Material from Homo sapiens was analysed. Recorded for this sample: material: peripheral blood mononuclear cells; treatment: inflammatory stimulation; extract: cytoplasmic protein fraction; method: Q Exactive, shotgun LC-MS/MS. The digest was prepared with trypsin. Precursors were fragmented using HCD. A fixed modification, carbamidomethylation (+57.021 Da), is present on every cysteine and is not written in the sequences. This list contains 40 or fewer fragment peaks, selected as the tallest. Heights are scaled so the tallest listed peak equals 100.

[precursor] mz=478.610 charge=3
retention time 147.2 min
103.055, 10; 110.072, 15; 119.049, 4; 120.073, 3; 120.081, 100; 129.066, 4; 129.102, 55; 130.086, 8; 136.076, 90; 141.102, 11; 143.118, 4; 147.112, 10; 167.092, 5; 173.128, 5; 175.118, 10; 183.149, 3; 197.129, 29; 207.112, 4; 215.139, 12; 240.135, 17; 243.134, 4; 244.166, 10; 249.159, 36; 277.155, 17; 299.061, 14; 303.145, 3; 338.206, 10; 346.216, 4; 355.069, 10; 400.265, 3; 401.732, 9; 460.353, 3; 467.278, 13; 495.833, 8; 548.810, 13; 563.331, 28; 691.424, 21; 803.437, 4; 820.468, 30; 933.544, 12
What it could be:
1. [Gln->pyro-Glu]-QLLYLEKYRPK - 99%
Observed mass: 1432.808 Da
What each peak is:
| m/z | ion |
|---|---|
| 129.10 | y1-H2O |
| 130.09 | y1-NH3 |
| 136.08 | imm. Y |
| 147.11 | y1 |
| 197.13 | a2 |
| 207.11 | b2-H2O |
| 215.14 | LE-CO internal |
| 243.13 | LE internal |
| 244.17 | y2 |
| 249.16 | LY-CO internal |
| 277.16 | LY internal |
| 338.21 | b3 |
| 346.22 | y5^2 |
| 400.27 | y3 |
| 401.73 | y6-H2O^2 |
| 467.28 | y7^2 |
| 548.81 | y8^2 |
| 563.33 | y4 |
| 691.42 | y5 |
| 803.44 | y6-NH3 |
| 820.47 | y6 |
| 933.54 | y7 |